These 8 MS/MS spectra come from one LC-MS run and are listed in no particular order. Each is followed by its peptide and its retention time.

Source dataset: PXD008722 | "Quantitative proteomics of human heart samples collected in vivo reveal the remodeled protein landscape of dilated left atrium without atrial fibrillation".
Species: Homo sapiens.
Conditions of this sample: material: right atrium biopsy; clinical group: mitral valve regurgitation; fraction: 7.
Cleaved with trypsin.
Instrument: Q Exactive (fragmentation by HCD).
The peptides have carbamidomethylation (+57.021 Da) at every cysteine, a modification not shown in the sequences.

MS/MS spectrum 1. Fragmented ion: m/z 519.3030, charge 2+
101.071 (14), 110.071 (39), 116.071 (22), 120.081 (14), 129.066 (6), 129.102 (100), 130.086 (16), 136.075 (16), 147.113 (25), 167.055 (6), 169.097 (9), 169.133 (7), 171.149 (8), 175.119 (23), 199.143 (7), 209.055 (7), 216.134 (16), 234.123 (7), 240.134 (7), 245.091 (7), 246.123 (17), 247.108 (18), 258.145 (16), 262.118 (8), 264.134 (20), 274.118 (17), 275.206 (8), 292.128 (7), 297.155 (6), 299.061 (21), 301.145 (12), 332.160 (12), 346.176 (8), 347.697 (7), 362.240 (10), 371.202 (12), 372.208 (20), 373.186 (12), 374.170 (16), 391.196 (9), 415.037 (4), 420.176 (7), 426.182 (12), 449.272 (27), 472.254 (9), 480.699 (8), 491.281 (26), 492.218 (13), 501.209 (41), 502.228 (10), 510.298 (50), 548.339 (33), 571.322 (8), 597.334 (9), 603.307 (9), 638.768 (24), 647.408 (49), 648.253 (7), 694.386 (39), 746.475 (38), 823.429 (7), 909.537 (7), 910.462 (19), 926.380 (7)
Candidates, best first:
- QYVVVSSKK [99%]
Peaks accounted for: 147.113 -> y1; 275.206 -> y2; 362.240 -> y3; 449.272 -> y4; 548.339 -> y5; 647.408 -> y6; 746.475 -> y7; 909.537 -> y8; 292.128 -> b2; 391.196 -> b3; 129.102 -> y1-H2O; 130.086 -> y1-NH3; 216.134 -> y4-H2O²⁺; 274.118 -> b2-H2O; 373.186 -> b3-H2O; 374.170 -> b3-NH3; 472.254 -> b4-H2O; 571.322 -> b5-H2O; 101.071 -> a1; 264.134 -> a2; 510.298 -> precursor-H2O²⁺; 136.075 -> imm. Y
Elution time: 10.5 minutes

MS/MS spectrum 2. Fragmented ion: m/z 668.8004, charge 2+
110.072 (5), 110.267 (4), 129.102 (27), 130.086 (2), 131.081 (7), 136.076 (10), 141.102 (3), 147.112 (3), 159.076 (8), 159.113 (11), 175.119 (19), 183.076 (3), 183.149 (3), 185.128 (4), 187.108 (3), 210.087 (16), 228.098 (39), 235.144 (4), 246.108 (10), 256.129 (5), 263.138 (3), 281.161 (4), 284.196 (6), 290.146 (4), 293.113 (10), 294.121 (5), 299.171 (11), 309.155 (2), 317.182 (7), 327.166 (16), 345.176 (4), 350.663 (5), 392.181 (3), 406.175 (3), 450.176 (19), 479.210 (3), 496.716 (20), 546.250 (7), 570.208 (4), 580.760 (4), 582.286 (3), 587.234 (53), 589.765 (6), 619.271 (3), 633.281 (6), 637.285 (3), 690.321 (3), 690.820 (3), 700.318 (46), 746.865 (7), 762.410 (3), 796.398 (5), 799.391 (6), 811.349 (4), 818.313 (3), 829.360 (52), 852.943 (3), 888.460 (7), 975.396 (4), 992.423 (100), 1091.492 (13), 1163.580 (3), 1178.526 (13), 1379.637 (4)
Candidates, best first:
- ASSVYEIHCDR [99%]
Peaks accounted for: 175.119 -> y1; 290.146 -> y2; 450.176 -> y3; 587.234 -> y4; 700.318 -> y5; 350.663 -> y5²⁺; 829.360 -> y6; 992.423 -> y7; 496.716 -> y7²⁺; 1091.492 -> y8; 546.250 -> y8²⁺; 1178.526 -> y9; 589.765 -> y9²⁺; 633.281 -> y10²⁺; 159.076 -> b2; 246.108 -> b3; 345.176 -> b4; 637.285 -> b6; 570.208 -> y4-NH3; 811.349 -> y6-H2O; 406.175 -> y6-H2O²⁺; 975.396 -> y7-NH3; 580.760 -> y9-H2O²⁺; 228.098 -> b3-H2O; 327.166 -> b4-H2O; 619.271 -> b6-H2O; 131.081 -> a2; 317.182 -> a4; 159.113 -> internal-SV-CO; 187.108 -> internal-SV; 235.144 -> internal-VY-CO; 263.138 -> internal-VY; 293.113 -> internal-YE; 392.181 -> internal-VYE; 479.210 -> internal-SVYE; 110.072 -> imm. H; 136.076 -> imm. Y
Elution time: 16.2 minutes

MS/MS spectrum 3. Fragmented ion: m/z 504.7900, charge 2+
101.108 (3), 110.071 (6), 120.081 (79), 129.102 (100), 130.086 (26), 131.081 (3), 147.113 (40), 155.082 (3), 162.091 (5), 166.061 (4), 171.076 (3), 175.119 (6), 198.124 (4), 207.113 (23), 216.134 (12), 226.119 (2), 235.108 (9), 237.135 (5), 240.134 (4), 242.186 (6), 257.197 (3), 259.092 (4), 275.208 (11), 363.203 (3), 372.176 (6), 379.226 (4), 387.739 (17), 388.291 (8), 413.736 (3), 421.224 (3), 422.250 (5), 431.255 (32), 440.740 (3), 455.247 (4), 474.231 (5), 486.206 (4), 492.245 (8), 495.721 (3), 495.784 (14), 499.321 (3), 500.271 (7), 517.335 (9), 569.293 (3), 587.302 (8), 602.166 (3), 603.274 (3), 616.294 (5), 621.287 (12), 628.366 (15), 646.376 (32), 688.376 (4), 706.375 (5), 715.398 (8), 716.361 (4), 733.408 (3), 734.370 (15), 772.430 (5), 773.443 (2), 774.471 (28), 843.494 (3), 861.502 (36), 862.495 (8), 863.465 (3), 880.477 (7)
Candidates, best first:
- FSKEELKK [99%]
Peaks accounted for: 147.113 -> y1; 275.208 -> y2; 388.291 -> y3; 517.335 -> y4; 646.376 -> y5; 774.471 -> y6; 387.739 -> y6²⁺; 861.502 -> y7; 431.255 -> y7²⁺; 235.108 -> b2; 363.203 -> b3; 492.245 -> b4; 621.287 -> b5; 734.370 -> b6; 129.102 -> y1-H2O; 130.086 -> y1-NH3; 257.197 -> y2-H2O; 499.321 -> y4-H2O; 628.366 -> y5-H2O; 379.226 -> y6-NH3²⁺; 843.494 -> y7-H2O; 422.250 -> y7-H2O²⁺; 474.231 -> b4-H2O; 603.274 -> b5-H2O; 716.361 -> b6-H2O; 207.113 -> a2; 706.375 -> a6; 495.784 -> precursor-H2O²⁺; 198.124 -> internal-SK-H2O; 216.134 -> internal-SK; 242.186 -> internal-LK; 259.092 -> internal-EE; 372.176 -> internal-EEL; 500.271 -> internal-KEEL; 101.108 -> imm. K; 120.081 -> imm. F
Elution time: 8.0 minutes

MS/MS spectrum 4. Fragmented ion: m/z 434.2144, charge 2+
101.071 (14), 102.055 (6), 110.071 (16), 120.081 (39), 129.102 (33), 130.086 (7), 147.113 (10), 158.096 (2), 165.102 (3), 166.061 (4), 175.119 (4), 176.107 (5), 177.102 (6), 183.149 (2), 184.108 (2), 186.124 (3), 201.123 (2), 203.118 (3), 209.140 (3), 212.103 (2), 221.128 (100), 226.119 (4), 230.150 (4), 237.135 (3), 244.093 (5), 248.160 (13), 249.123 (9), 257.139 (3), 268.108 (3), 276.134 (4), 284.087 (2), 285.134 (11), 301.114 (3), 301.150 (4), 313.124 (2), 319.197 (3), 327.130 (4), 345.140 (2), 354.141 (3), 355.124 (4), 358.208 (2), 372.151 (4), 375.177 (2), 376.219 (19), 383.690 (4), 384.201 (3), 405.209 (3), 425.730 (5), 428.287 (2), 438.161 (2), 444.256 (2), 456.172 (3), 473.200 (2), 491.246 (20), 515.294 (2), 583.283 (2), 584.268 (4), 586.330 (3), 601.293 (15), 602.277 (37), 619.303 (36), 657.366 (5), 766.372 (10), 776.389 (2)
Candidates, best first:
- TFQDGATK [99%]
Peaks accounted for: 147.113 -> y1; 248.160 -> y2; 319.197 -> y3; 376.219 -> y4; 491.246 -> y5; 619.303 -> y6; 766.372 -> y7; 383.690 -> y7²⁺; 249.123 -> b2; 129.102 -> y1-H2O; 130.086 -> y1-NH3; 230.150 -> y2-H2O; 358.208 -> y4-H2O; 601.293 -> y6-H2O; 602.277 -> y6-NH3; 301.150 -> y6-H2O²⁺; 375.177 -> y7-NH3²⁺; 221.128 -> a2; 244.093 -> internal-QD; 276.134 -> internal-FQ; 301.114 -> internal-QDG; 345.140 -> internal-DGAT; 372.151 -> internal-QDGA; 101.071 -> imm. Q; 120.081 -> imm. F
Elution time: 7.8 minutes

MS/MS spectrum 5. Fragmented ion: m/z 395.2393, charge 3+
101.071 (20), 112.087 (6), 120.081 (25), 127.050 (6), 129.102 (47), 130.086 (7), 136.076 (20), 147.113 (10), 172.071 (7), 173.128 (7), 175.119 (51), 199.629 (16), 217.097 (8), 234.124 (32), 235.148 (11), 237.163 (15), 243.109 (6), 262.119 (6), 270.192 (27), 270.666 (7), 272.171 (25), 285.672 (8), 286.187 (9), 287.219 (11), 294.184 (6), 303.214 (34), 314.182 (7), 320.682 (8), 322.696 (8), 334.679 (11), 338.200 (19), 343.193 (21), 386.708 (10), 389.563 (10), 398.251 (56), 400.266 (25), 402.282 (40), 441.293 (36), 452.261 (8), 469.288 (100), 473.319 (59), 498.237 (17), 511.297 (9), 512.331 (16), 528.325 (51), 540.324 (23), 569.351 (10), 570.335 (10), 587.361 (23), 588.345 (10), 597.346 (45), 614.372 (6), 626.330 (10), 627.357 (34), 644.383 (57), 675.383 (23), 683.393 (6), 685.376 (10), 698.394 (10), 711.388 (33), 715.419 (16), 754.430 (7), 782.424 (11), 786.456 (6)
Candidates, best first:
- RLQAAGNAVKR [99%]
Peaks accounted for: 175.119 -> y1; 303.214 -> y2; 402.282 -> y3; 473.319 -> y4; 237.163 -> y4²⁺; 587.361 -> y5; 294.184 -> y5²⁺; 644.383 -> y6; 322.696 -> y6²⁺; 715.419 -> y7; 786.456 -> y8; 270.192 -> b2; 398.251 -> b3; 199.629 -> b3²⁺; 469.288 -> b4; 235.148 -> b4²⁺; 540.324 -> b5; 270.666 -> b5²⁺; 597.346 -> b6; 711.388 -> b7; 782.424 -> b8; 286.187 -> y2-NH3; 570.335 -> y5-NH3; 285.672 -> y5-NH3²⁺; 627.357 -> y6-NH3; 314.182 -> y6-NH3²⁺; 698.394 -> y7-NH3; 452.261 -> b4-NH3; 441.293 -> a4; 512.331 -> a5; 569.351 -> a6; 683.393 -> a7; 754.430 -> a8; 389.563 -> precursor-NH3³⁺; 172.071 -> internal-GN; 243.109 -> internal-AGN; 101.071 -> imm. Q; 112.087 -> imm. R-NH3
Elution time: 6.3 minutes

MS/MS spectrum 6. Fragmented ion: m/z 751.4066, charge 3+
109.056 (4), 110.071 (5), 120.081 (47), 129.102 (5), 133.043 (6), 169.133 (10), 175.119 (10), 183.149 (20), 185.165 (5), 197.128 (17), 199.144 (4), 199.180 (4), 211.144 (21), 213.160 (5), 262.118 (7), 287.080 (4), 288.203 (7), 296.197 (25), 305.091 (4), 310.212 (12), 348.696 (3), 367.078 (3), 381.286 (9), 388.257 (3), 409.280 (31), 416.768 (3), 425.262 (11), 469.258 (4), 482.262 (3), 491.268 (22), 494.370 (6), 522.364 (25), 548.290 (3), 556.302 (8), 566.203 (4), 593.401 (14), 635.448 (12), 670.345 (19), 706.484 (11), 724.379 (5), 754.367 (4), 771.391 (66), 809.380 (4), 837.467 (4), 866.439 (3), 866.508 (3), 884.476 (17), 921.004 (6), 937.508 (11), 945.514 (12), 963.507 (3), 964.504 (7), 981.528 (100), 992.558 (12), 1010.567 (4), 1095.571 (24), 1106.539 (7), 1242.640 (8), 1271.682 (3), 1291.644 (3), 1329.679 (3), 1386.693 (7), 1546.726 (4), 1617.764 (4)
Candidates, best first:
- IPVVLLACGSFNPITNMHLR [99%]
Peaks accounted for: 175.119 -> y1; 288.203 -> y2; 425.262 -> y3; 556.302 -> y4; 670.345 -> y5; 771.391 -> y6; 884.476 -> y7; 981.528 -> y8; 491.268 -> y8²⁺; 1095.571 -> y9; 548.290 -> y9²⁺; 1242.640 -> y10; 1329.679 -> y11; 1386.693 -> y12; 1546.726 -> y13; 1617.764 -> y14; 809.380 -> y14²⁺; 211.144 -> b2; 310.212 -> b3; 409.280 -> b4; 522.364 -> b5; 635.448 -> b6; 706.484 -> b7; 866.508 -> b8; 1010.567 -> b10; 1271.682 -> b12; 754.367 -> y6-NH3; 964.504 -> y8-NH3; 482.262 -> y8-H2O²⁺; 992.558 -> b10-H2O; 183.149 -> a2; 381.286 -> a4; 494.370 -> a5; 169.133 -> internal-PV-CO; 185.165 -> internal-VL-CO; 197.128 -> internal-PV; 199.144 -> internal-VV; 213.160 -> internal-VL; 262.118 -> internal-FN; 287.080 -> internal-CGS-H2O; 296.197 -> internal-PVV; 305.091 -> internal-CGS; 593.401 -> internal-PVVLLA; 110.071 -> imm. H; 120.081 -> imm. F; 133.043 -> imm. C(cam)
Elution time: 55.0 minutes

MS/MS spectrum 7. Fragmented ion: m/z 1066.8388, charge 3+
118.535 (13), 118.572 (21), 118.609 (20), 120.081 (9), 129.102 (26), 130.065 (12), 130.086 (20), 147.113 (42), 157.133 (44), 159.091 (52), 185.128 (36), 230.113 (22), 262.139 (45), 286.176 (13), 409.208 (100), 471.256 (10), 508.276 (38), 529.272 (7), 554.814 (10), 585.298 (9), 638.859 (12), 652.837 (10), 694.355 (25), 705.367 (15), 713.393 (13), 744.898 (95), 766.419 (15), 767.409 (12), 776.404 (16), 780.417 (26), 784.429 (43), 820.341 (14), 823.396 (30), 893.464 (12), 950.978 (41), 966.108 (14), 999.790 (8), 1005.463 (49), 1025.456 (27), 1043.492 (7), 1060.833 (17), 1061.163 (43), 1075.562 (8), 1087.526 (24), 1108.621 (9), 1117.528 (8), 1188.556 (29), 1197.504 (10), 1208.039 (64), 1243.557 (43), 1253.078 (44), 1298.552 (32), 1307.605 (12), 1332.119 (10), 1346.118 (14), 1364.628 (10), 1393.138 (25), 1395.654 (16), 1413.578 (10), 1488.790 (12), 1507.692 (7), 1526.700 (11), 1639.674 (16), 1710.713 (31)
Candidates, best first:
- AITQGNKAPARPAPDAPEDTGDSDEWVFDK [99%]
Peaks accounted for: 147.113 -> y1; 262.139 -> y2; 409.208 -> y3; 508.276 -> y4; 694.355 -> y5; 823.396 -> y6; 1025.456 -> y8; 1197.504 -> y10; 1298.552 -> y11; 1413.578 -> y12; 1639.674 -> y14; 820.341 -> y14²⁺; 1710.713 -> y15; 1208.039 -> y22²⁺; 1243.557 -> y23²⁺; 1307.605 -> y24²⁺; 1364.628 -> y25²⁺; 1393.138 -> y26²⁺; 1507.692 -> y28²⁺; 1005.463 -> y28³⁺; 185.128 -> b2; 286.176 -> b3; 471.256 -> b5; 585.298 -> b6; 713.393 -> b7; 784.429 -> b8; 1108.621 -> b11; 554.814 -> b11²⁺; 638.859 -> b13²⁺; 1488.790 -> b15; 744.898 -> b15²⁺; 780.417 -> b16²⁺; 893.464 -> b18²⁺; 950.978 -> b19²⁺; 1087.526 -> b22²⁺; 1188.556 -> b24²⁺; 1253.078 -> b25²⁺; 1346.118 -> b26²⁺; 1395.654 -> b27²⁺; 1526.700 -> b29²⁺; 129.102 -> y1-H2O; 130.086 -> y1-NH3; 766.419 -> b8-H2O; 767.409 -> b8-NH3; 157.133 -> a2; 1060.833 -> precursor-H2O³⁺; 1061.163 -> precursor-NH3³⁺; 230.113 -> internal-TQ; 120.081 -> imm. F; 159.091 -> imm. W
Elution time: 34.2 minutes

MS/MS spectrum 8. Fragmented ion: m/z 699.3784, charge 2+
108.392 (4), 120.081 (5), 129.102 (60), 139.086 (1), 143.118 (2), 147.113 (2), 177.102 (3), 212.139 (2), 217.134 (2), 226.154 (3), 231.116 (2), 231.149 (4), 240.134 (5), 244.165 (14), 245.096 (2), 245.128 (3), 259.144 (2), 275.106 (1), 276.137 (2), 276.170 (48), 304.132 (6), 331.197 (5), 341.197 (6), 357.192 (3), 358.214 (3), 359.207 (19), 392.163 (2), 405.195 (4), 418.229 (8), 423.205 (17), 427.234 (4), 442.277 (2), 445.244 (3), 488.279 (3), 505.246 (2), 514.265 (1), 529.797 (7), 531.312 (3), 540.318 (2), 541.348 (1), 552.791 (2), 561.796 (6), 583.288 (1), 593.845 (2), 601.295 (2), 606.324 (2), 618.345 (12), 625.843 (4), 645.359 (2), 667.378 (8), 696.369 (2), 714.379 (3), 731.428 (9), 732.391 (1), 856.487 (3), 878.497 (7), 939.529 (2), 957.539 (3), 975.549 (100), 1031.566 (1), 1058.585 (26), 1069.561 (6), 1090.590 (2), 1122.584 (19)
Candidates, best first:
- FKM[Oxidation]PFLSISSPK [99%]
Peaks accounted for: 147.113 -> y1; 244.165 -> y2; 331.197 -> y3; 418.229 -> y4; 531.312 -> y5; 618.345 -> y6; 731.428 -> y7; 878.497 -> y8; 975.549 -> y9; 488.279 -> y9²⁺; 1122.584 -> y10; 561.796 -> y10²⁺; 625.843 -> y11²⁺; 276.170 -> b2; 423.205 -> b3; 129.102 -> y1-H2O; 226.154 -> y2-H2O; 957.539 -> y9-H2O; 1058.585 -> y10-CH4SO; 529.797 -> y10-CH4SO²⁺; 552.791 -> y10-H2O²⁺; 593.845 -> y11-CH4SO²⁺; 259.144 -> b2-NH3; 359.207 -> b3-CH4SO; 405.195 -> b3-H2O; 1090.590 -> b10-CH4SO; 667.378 -> precursor-CH4SO²⁺; 217.134 -> internal-PF-CO; 245.096 -> internal-M[Oxidation]P; 245.128 -> internal-PF; 276.137 -> internal-KM[Oxidation]; 358.214 -> internal-PFL; 392.163 -> internal-M[Oxidation]PF; 445.244 -> internal-PFLS; 505.246 -> internal-M[Oxidation]PFL; 645.359 -> internal-PFLSIS; 120.081 -> imm. F
Elution time: 34.7 minutes